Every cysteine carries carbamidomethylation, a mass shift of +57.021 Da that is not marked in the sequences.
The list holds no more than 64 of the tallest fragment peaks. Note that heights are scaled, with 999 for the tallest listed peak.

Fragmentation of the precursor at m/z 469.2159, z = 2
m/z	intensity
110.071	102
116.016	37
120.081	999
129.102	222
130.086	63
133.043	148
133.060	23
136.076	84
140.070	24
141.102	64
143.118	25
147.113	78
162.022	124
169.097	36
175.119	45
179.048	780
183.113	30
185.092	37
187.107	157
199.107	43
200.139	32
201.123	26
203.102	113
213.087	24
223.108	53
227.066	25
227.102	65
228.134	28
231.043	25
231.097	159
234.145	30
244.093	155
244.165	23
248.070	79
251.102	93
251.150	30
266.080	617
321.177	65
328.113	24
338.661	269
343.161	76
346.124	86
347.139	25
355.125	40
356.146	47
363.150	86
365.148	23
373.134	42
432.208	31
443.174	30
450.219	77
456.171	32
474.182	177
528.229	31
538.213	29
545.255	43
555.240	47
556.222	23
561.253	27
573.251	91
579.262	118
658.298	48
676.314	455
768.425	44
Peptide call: GGFPEESSK
Posterior probability: 0.99
PTMs: none; Molecular formula: C40H60N10O16; Mass error: -1.7 ppm; Intensity explained: 39%; Backbone bonds with an ion: 6 of 8; Source protein: Syntaxin-7 (STX7, Q3ZBT5); Specificity: one end was not made by the enzyme; Residues whose order the peaks leave open: G1-F3
Assignments:
110.071	102	?
116.016	37	?
120.081	999	immonium F
129.102	222	y1-H2O
130.086	63	y1-NH3
133.043	148	?
133.060	23	?
136.076	84	?
140.070	24	?
141.102	64	?
143.118	25	?
147.113	78	y1
162.022	124	?
169.097	36	?
175.119	45	?
179.048	780	?
183.113	30	?
185.092	37	?
187.107	157	?
199.107	43	?
200.139	32	?
201.123	26	?
203.102	113	?
213.087	24	?
223.108	53	?
227.066	25	?
227.102	65	?
228.134	28	?
231.043	25	?
231.097	159	?
234.145	30	y2
244.093	155	?
244.165	23	?
248.070	79	?
251.102	93	?
251.150	30	?
266.080	617	?
321.177	65	y3
328.113	24	int EES-H2O
338.661	269	y6^2
343.161	76	?
346.124	86	int EES
347.139	25	?
355.125	40	?
356.146	47	int PEE
363.150	86	?
365.148	23	?
373.134	42	?
432.208	31	y4-H2O
443.174	30	int PEES
450.219	77	y4
456.171	32	?
474.182	177	?
528.229	31	?
538.213	29	?
545.255	43	?
555.240	47	?
556.222	23	?
561.253	27	y5-H2O
573.251	91	?
579.262	118	y5
658.298	48	y6-H2O
676.314	455	y6
768.425	44	?

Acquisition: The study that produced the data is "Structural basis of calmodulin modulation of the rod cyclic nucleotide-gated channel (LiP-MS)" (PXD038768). The sample is from Bos taurus. Rod outer segments in LiP buffer, calmodulin titration, 5 min proteinase K or water, boiled, deoxycholate, TCEP/iodoacetamide, trypsin/Lys-C, C18 cleanup; Easy-nLC 1200 C18 120 min gradient, Orbitrap Exploris 480, 41-window DIA; pooled DDA for library. Experimental condition: material: rod outer segment membranes. The digesting enzyme was trypsin. Note that the data were acquired on Orbitrap Exploris 480 with HCD fragmentation.